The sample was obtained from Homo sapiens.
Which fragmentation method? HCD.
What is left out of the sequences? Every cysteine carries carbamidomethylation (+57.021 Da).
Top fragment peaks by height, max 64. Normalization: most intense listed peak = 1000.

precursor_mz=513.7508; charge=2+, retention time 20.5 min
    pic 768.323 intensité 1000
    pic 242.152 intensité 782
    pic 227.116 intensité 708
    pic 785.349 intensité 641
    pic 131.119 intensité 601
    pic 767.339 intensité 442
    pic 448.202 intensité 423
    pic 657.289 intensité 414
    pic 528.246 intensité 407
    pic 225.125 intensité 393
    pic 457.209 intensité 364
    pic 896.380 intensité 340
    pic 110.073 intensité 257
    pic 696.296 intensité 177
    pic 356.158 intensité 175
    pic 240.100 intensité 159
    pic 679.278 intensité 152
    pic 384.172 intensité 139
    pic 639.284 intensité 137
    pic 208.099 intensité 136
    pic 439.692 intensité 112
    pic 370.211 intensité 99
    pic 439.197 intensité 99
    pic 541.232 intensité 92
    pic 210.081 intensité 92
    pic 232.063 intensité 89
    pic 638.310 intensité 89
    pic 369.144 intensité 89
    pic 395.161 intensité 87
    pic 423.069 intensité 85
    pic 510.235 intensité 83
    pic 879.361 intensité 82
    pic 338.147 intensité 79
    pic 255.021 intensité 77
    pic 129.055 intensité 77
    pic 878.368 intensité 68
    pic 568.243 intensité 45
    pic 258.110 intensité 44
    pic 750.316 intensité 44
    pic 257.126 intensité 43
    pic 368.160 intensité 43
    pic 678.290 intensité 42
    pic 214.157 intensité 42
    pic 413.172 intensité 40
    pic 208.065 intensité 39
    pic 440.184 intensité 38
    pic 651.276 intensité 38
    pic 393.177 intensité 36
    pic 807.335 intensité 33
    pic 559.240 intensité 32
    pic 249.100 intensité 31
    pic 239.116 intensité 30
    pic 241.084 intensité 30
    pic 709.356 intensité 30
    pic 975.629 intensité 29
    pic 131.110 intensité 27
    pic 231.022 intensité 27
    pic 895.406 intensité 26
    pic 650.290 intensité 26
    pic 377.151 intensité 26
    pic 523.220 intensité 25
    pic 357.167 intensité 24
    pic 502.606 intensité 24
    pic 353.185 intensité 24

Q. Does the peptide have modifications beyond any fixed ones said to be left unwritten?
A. No modifications to list.

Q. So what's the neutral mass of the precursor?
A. A neutral mass of 1025.487 Da follows from (m/z − 1.00728) × 2.

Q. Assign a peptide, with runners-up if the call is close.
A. LQQEATEHA
Match confidence: 99%

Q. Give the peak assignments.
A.
y7-17	768.323
b2	242.152
y2	227.116
y7	785.349
y7-18	767.339
y8-18^2	448.202
y6	657.289
y5	528.246
b2-17	225.125
y4	457.209
y8-17	896.380
immonium H	110.073
y3	356.158
QE-18 internal	240.100
y7-18^2	384.172
y6-18	639.284
b3	370.211
y4-18	439.197
y5-18	510.235
y3-18	338.147
QE internal	258.110
QQ internal	257.126
TEH internal	368.160
a2	214.157
y7^2	393.177
y8-18	895.406
b3-17	353.185

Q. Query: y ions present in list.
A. y2, y3, y4, y5, y6 and y7.

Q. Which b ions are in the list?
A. b2 and b3.